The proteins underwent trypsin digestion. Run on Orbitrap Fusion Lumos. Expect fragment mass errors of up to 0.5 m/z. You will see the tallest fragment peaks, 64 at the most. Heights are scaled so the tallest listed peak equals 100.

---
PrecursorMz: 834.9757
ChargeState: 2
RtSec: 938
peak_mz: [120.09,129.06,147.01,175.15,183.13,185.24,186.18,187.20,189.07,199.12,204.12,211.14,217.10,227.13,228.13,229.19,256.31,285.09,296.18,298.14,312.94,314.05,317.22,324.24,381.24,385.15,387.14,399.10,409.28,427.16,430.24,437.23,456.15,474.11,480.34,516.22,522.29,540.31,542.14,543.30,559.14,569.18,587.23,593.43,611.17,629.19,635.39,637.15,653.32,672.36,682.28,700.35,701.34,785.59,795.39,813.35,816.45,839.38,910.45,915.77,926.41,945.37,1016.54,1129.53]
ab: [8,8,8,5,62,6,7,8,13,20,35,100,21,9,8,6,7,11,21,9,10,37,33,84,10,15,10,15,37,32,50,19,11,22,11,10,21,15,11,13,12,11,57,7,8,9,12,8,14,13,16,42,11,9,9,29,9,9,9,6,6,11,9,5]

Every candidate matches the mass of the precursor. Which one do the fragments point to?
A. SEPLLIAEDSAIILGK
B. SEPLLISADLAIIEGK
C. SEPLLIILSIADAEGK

Best fit: A

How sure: 99%
Fragment ions:
129.06: y1-H2O
147.01: y1
186.18: y2-H2O
189.07: a2
204.12: y2
217.10: b2
314.05: b3
317.22: y3
399.10: a4
427.16: b4
430.24: y4
522.29: b5-H2O
540.31: b5
543.30: y5
635.39: b6-H2O
653.32: b6
816.45: y8
945.37: y9
1016.54: y10
1129.53: y11